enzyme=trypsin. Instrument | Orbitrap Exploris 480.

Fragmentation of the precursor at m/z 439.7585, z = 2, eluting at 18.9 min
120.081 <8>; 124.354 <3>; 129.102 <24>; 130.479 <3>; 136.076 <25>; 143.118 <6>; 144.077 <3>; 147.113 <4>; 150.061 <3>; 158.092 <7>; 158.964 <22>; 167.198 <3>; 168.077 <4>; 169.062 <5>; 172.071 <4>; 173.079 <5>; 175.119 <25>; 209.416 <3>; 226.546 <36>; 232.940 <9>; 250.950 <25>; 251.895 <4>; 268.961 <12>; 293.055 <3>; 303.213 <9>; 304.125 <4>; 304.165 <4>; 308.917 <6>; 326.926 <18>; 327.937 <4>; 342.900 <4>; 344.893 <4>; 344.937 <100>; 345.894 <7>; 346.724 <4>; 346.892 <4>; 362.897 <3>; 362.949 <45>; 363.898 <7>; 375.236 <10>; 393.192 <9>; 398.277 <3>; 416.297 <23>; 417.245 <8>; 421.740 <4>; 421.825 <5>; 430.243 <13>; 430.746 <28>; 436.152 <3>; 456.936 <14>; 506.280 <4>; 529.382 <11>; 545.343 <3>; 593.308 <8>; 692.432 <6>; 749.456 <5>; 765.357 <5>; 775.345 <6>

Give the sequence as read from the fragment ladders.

The precursor ion at m/z 439.7585 carries charge 2+, so its neutral mass is 877.502 Da.

The y ions, taken from the C-terminus, build up from water plus a proton (19.018):
y1 175.119: +156.101 = R
y2 303.213: +128.094 = K
y3 416.297: +113.084 = L/I
y4 529.382: +113.085 = L/I
y5 692.432: +163.050 = Y
y6 749.456: +57.024 = G
The whole peptide (MH+) lies 129.05 above the last y ion, matching E

The peptide comes out as EGYLIKR, calculated mass 877.502 Da. The steps do not tell L from I, so the letters chosen there are not shown by the ladders.

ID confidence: near certain, 99%
Ion assignments: Y immonium 136.08, y1-NH3 158.09, b2-H2O 169.06, y1 175.12, y2 303.21, y5++ 346.72, y6++ 375.24, y3 416.30, precursor-H2O++ 430.75, y4 529.38, y5 692.43, y6 749.46